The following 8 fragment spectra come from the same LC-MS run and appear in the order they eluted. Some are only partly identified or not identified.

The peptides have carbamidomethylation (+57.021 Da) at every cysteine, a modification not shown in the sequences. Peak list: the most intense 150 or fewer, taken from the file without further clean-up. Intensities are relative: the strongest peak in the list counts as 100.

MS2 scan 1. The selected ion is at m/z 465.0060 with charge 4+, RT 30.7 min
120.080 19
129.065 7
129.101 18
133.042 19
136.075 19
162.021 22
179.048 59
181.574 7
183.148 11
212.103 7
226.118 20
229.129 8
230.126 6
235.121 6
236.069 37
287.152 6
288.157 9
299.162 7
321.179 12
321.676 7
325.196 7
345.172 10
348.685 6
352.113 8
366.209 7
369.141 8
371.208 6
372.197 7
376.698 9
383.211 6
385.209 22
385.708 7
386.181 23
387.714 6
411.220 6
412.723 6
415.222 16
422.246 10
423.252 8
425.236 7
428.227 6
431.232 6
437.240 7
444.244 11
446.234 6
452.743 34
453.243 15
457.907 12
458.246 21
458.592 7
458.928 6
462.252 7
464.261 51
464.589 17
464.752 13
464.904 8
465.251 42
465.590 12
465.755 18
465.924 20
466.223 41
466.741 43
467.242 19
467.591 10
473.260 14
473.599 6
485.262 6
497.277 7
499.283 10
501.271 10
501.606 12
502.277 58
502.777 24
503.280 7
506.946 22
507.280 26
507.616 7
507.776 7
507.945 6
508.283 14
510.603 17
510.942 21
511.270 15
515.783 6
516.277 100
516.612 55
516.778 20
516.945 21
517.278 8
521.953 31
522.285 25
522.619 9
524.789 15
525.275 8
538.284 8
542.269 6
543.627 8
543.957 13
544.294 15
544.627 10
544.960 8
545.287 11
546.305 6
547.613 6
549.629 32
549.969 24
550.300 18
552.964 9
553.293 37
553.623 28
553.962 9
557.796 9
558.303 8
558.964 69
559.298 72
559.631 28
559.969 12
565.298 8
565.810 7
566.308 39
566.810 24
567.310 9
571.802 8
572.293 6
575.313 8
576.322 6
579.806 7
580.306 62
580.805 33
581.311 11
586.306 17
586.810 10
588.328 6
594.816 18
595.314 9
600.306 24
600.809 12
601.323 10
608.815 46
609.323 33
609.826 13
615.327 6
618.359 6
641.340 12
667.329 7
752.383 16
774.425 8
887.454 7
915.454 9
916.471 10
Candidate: unknown

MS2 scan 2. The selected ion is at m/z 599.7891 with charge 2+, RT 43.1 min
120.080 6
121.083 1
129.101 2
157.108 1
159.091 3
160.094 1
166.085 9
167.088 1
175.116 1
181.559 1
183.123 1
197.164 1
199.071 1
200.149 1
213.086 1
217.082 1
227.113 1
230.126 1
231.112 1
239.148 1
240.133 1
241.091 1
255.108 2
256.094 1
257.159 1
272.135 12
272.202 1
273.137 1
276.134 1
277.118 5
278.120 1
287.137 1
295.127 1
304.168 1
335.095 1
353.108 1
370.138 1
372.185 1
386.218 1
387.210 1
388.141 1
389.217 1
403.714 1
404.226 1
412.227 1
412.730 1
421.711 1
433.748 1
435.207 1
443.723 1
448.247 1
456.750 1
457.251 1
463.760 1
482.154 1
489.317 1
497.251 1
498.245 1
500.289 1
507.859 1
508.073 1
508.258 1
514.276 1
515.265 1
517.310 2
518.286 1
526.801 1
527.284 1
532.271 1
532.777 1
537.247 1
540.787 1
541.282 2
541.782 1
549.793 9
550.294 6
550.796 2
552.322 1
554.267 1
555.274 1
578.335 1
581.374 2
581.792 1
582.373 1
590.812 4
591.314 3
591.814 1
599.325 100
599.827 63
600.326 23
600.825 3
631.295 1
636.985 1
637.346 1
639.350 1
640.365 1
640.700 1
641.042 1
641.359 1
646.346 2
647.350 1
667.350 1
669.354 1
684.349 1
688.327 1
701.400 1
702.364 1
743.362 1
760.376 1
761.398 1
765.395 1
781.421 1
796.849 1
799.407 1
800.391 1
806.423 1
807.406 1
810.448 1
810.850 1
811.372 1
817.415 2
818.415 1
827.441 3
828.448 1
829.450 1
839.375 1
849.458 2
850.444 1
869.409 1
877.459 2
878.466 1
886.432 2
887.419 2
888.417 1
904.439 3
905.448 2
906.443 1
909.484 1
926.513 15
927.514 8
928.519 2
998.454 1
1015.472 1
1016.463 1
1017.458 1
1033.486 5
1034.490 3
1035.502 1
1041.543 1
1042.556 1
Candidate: KQFIENGSEF [99%]
Modified residues: none
Calculated mass: 1197.5666 Da
Share of listed intensity explained: 15%
Fragment ions: 120.08: imm(F), 121.08: imm(F) iso1, 166.09: y1, 167.09: y1 iso1, 239.15: b2-H2O, 240.13: b2-NH3, 257.16: b2, 277.12: y2-H2O, 278.12: y2-H2O iso1, 295.13: y2, 372.19: b6-NH3 2+, 386.22: b3-H2O, 388.14: internal-ENGS, 389.22: internal-QFI, 404.23: b3, 443.72: b8-H2O 2+, 489.32: a4, 517.31: b4, 646.35: b5, 647.35: b5 iso1, 743.36: b6-NH3, 799.41: b7-H2O, 800.39: b7-NH3, 817.42: b7, 818.42: b7 iso1, 886.43: b8-H2O, 887.42: b8-NH3, 888.42: b8-NH3 iso1, 904.44: b8, 905.45: b8 iso1, 906.44: b8 iso2, 1015.47: b9-H2O, 1016.46: b9-NH3, 1017.46: b9-NH3 iso1, 1033.49: b9, 1034.49: b9 iso1, 1035.50: b9 iso2

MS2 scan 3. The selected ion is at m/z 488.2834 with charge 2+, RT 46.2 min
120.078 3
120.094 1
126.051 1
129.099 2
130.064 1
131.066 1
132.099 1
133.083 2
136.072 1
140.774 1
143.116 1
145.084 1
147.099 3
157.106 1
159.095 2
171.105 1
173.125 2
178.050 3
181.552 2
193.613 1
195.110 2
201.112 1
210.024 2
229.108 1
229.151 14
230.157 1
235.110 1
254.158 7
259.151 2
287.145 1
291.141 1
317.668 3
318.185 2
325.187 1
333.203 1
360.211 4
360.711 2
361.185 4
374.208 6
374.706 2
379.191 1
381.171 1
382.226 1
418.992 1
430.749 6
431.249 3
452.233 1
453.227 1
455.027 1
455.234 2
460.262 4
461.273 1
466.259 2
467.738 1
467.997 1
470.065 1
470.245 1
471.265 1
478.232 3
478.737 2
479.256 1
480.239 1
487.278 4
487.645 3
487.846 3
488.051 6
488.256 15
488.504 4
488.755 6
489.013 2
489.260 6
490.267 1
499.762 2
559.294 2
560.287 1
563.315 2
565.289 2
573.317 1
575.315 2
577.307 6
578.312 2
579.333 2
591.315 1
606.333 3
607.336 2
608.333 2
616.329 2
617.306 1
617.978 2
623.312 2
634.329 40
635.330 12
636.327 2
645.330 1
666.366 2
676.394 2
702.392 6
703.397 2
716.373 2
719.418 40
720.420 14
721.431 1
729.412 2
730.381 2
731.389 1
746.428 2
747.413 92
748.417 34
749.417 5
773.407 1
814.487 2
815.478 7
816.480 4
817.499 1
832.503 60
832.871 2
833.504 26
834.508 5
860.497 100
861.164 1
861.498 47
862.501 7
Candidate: RPPPEGLLP [85%] / anything else [15%]
Modified residues: none
Calculated mass: 974.5549 Da
Share of listed intensity explained: 74%
Fragment ions: 229.15: y2, 230.16: y2 iso1, 254.16: b2, 317.67: b6 2+, 333.20: b3-H2O, 374.21: b7 2+, 374.71: b7 2+ iso1, 430.75: b8 2+, 431.25: b8 2+ iso1, 559.29: b5-H2O, 560.29: b5-NH3, 577.31: b5, 578.31: b5 iso1, 591.32: internal-PPPEGL, 606.33: a6, 607.34: a6 iso1, 617.31: b6-NH3, 634.33: b6, 635.33: b6 iso1, 719.42: a7, 720.42: a7 iso1, 730.38: b7-NH3, 731.39: b7-NH3 iso1, 747.41: b7, 748.42: b7 iso1, 749.42: b7 iso2, 832.50: a8, 833.50: a8 iso1, 834.51: a8 iso2, 860.50: b8, 861.50: b8 iso1, 862.50: b8 iso2

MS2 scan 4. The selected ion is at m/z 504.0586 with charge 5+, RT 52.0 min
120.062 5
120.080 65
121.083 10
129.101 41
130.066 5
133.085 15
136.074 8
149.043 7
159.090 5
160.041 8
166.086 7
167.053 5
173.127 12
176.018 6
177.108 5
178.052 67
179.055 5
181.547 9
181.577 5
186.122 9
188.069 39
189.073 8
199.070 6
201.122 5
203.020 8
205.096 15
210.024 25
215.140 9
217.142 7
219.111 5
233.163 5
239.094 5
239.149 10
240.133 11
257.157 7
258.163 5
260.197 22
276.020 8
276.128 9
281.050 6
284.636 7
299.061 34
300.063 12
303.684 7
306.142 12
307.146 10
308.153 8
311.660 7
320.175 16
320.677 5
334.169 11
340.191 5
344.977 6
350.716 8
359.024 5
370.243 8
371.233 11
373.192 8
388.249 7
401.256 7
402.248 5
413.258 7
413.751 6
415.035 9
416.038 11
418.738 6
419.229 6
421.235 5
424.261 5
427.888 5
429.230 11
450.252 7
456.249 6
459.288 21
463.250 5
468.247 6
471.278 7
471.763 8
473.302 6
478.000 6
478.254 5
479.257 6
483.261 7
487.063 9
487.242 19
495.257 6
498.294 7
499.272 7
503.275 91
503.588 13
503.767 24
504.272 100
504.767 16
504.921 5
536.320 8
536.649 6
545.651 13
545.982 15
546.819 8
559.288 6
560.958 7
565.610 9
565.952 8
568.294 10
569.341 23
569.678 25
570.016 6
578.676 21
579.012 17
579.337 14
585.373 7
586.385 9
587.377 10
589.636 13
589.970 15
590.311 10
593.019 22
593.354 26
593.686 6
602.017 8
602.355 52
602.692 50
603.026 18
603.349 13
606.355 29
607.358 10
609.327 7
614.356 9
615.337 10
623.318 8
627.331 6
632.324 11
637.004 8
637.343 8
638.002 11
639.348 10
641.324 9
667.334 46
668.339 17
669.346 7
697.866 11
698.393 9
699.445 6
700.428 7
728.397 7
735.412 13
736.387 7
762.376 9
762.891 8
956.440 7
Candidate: KGMHGGVPGGKQFIENGSEFAQKL [99%]
Modified residues: none
Calculated mass: 2515.2642 Da
Share of listed intensity explained: 20%
Fragment ions: 120.08: imm(F), 121.08: imm(F) iso1, 186.12: b2, 260.20: y2, 276.13: b6-NH3 2+, 284.64: b6 2+, 303.68: y5 2+, 334.17: b7 2+, 370.24: y3-H2O, 371.23: y3-NH3, 388.25: y3, 427.89: b13 3+, 459.29: y4, 495.26: b11-NH3 2+, 559.29: b12-NH3 2+, 565.61: b17 3+, 565.95: y15 3+, 606.36: y5, 607.36: y5 iso1, 632.32: b13-H2O 2+, 641.32: b13 2+, 667.33: b7, 668.34: b7 iso1, 669.35: b7 iso2, 697.87: b14 2+, 735.41: y6, 762.38: b15 2+

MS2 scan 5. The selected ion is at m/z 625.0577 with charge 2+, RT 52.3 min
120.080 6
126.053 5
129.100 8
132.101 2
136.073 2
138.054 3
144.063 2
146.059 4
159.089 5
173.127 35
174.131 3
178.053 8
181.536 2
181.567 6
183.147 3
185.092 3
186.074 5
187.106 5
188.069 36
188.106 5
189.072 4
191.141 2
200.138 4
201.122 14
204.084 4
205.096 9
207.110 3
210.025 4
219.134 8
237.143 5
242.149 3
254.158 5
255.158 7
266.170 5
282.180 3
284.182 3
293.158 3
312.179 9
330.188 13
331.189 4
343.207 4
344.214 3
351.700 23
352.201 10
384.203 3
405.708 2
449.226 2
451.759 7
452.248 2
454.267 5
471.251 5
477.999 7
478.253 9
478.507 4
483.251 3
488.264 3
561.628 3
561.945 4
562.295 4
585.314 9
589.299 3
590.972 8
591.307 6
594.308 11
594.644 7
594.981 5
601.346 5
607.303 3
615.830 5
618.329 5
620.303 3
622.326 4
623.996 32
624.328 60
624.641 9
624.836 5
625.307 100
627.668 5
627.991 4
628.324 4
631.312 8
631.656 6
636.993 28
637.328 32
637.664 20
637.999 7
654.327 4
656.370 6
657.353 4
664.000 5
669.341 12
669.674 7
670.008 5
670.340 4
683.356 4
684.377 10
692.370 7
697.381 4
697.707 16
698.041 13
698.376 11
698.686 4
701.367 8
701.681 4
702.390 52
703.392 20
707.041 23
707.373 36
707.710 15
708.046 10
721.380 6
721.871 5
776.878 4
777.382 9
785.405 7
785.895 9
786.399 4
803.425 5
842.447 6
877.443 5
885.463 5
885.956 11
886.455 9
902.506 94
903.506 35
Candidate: unknown

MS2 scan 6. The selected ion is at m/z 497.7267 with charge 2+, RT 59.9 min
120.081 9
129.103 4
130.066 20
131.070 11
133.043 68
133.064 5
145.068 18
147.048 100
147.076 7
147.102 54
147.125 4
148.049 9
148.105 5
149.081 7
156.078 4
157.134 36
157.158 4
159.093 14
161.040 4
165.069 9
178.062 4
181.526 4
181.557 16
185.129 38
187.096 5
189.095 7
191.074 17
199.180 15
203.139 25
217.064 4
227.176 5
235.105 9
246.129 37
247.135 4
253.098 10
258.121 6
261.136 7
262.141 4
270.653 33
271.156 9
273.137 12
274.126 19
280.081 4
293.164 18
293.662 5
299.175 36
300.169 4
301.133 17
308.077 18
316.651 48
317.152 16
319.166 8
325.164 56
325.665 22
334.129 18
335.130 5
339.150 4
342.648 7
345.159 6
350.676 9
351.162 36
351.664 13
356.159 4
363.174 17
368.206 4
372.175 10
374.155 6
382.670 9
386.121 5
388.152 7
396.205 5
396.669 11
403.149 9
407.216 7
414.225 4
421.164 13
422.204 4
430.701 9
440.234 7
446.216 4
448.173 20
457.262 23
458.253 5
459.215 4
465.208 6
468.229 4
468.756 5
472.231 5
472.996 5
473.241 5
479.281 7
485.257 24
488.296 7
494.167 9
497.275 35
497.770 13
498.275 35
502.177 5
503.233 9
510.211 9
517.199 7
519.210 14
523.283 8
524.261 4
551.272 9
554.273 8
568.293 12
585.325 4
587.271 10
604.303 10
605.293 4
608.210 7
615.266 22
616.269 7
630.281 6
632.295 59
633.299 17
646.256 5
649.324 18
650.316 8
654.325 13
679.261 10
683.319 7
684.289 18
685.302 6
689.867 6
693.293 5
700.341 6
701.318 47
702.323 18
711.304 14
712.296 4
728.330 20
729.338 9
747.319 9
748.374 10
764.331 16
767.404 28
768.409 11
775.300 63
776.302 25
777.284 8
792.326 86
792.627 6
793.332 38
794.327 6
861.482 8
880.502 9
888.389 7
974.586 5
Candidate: LANWM[Oxidation]CLA [90%]
Modified residues: oxidation on M5
Calculated mass: 993.4412 Da
Share of listed intensity explained: 33%
Fragment ions: 133.04: imm(C(cam)), 157.13: a2, 159.09: imm(W), 185.13: b2, 203.14: y2, 299.18: b3, 363.17: y3, 421.16: internal-M[Oxidation]CL, 448.17: internal-NWM[Oxidation], 457.26: a4, 468.23: b4-NH3, 485.26: b4, 510.21: y4, 519.21: internal-ANWM[Oxidation], 568.29: b5-CH4SO, 615.27: b5-NH3, 616.27: b5-NH3 iso1, 632.30: b5, 633.30: b5 iso1, 728.33: b6-CH4SO, 729.34: b6-CH4SO iso1, 764.33: a6, 775.30: b6-NH3, 776.30: b6-NH3 iso1, 792.33: b6, 793.33: b6 iso1, 888.39: b7-NH3

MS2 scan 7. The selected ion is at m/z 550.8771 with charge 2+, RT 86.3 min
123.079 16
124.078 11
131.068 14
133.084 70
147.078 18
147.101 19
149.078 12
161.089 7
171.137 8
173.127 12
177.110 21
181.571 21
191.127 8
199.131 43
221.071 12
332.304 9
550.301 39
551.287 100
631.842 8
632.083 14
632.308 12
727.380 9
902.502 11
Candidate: unknown

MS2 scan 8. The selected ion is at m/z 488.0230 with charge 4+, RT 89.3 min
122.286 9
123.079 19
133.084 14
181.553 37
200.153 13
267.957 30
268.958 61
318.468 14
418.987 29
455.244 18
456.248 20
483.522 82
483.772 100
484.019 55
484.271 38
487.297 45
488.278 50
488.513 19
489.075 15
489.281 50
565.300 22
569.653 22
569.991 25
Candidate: no confident match

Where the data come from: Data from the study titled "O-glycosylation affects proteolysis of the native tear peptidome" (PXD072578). Source species: Homo sapiens. Endogenous (native) tear fluid peptides were profiled to characterise circulating O-glycopeptides and how O-glycan proximity affects proteolytic cleavage. Tear fluid from two individual donors and one pooled sample was analysed label-free without enzymatic digestion. Conditions of this sample: material: tear fluid; extract: endogenous peptides (10 kDa filtrate). The peptides went into the measurement without being digested by a protease. Instrument: Orbitrap Eclipse, HCD.